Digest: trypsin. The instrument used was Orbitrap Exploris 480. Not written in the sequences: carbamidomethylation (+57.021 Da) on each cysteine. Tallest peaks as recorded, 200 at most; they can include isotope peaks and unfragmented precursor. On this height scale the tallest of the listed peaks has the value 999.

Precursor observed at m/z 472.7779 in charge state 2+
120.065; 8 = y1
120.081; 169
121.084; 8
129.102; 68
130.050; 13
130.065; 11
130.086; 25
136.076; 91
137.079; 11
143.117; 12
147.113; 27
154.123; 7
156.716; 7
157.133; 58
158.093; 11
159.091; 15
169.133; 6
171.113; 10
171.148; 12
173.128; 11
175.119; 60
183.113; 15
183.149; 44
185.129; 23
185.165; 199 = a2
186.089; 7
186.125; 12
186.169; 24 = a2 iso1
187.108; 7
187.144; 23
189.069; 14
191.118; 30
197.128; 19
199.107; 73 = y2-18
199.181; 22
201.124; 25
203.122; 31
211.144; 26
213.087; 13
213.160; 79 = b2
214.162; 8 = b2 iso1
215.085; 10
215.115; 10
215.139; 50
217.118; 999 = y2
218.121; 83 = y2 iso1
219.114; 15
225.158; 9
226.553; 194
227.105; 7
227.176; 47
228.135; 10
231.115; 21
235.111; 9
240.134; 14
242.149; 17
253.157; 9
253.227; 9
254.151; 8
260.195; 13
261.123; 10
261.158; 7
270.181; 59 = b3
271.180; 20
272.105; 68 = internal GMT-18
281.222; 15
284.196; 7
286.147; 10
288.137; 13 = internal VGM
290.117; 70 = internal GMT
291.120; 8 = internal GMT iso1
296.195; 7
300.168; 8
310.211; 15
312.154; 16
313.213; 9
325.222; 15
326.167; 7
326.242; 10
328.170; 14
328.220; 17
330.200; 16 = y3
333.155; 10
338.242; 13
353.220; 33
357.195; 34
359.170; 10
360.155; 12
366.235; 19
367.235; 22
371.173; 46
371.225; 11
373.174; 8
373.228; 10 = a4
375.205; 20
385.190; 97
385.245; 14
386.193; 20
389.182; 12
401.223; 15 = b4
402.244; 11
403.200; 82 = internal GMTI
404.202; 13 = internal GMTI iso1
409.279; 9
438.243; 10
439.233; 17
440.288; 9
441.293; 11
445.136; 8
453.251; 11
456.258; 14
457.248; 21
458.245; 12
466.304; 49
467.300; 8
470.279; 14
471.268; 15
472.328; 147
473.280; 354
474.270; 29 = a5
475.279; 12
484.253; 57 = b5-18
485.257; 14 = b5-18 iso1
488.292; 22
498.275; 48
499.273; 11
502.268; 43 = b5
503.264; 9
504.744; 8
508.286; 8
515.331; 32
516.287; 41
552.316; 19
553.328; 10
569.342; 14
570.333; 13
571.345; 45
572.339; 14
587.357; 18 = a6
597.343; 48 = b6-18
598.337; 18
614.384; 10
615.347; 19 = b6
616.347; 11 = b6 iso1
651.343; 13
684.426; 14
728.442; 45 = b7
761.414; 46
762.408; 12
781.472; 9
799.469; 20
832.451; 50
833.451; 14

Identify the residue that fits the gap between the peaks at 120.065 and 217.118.
The spacing of 97.053 matches proline (P), whose residue mass is 97.053.

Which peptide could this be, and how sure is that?
LVGMTIIPT
Match probability: 0.98
Runners-up: none

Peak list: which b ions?
b2, b3, b4, b5, b6 and b7.

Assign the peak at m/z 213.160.
What appears at m/z 213.160 is b2, namely the first 2 residues (LV), charge 1+.

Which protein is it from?
Probable 2,3-bisphosphoglycerate-independent phosphoglycerate mutase (apgM, H9UC07), residues 262 to 270.